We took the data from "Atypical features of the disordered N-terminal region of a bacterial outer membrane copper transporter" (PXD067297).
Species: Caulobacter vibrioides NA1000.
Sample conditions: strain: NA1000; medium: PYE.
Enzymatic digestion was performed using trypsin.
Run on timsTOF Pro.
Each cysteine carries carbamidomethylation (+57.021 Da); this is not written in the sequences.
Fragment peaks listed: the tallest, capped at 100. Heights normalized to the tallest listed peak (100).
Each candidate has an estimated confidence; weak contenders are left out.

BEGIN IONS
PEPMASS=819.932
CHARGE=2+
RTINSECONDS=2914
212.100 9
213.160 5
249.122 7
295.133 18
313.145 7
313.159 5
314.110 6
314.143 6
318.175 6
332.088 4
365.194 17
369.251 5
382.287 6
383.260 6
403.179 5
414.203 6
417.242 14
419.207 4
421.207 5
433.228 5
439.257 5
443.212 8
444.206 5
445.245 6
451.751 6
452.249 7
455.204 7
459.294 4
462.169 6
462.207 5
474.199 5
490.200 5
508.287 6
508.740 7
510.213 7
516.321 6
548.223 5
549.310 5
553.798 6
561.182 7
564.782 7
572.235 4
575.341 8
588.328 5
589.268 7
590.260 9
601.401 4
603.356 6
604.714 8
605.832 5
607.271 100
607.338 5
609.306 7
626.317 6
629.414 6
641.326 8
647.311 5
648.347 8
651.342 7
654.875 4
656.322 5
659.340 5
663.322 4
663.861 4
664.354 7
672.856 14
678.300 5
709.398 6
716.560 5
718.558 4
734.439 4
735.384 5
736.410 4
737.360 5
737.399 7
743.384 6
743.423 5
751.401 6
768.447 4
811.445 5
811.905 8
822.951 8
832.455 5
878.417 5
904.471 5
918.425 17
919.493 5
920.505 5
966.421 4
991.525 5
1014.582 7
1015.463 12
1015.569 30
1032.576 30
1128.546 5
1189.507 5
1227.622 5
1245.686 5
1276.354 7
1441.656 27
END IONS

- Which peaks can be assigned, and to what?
  295.133	y2
365.194	b3
508.287	b10-NH3²⁺
510.213	y4
575.341	b5
589.268	y5-H2O
607.271	y5
663.861	b13-H2O²⁺
664.354	b13-NH3²⁺
672.856	b13²⁺
737.399	b14-H2O²⁺
743.423	b7-H2O
832.455	b8
878.417	y8
919.493	b9
1014.582	b10-H2O
1015.569	b10-NH3
1032.576	b10

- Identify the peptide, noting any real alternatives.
  HNLPLSVASIPNTFE
Match confidence: 0.99